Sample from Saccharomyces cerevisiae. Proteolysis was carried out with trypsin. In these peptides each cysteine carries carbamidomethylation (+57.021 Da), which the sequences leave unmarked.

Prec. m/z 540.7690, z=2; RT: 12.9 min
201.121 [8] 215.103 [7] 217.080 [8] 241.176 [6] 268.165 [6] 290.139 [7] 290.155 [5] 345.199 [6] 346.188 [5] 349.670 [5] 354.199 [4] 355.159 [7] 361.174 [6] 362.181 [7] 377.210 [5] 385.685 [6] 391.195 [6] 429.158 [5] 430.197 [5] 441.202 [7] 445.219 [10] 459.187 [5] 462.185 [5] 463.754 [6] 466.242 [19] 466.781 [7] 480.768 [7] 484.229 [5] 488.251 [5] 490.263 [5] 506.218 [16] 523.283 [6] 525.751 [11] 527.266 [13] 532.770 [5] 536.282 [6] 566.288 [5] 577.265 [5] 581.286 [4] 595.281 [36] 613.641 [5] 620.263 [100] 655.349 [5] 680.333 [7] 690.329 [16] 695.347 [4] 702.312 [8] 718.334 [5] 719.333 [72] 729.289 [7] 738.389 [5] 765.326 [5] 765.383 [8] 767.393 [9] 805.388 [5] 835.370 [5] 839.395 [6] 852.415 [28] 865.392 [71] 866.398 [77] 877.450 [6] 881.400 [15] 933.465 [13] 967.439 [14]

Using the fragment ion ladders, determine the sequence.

The precursor m/z of 540.7690 at charge 2+ translates to a neutral mass of 1079.523 Da.

For the y series, read from the C-terminus and start from water plus a proton (19.018):
y? 391.195: +372.177 = possibly W + W
y? 506.218: +115.023 = D
y? 620.263: +114.045 = N
y? 719.333: +99.070 = V
y? 866.398: +147.065 = F
y? 967.439: +101.041 = T
Gap between the last y ion and the whole peptide (MH+): 113.09 = L/I

The steps fix LTFVND{372.177}, where a mass stands for residues that they leave open. L = Leu or Ile.

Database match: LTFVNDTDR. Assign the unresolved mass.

372.177 = TDR (calculated 372.176)
Peptide mass: 1079.525 Da (calculated).

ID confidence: 0.99
Fragment assignments: 620.263 (y5), 866.398 (y7), 719.333 (y6), 506.218 (y4), 967.439 (y8), 702.312 (y6-NH3), 391.195 (y3), 484.229 (y8++)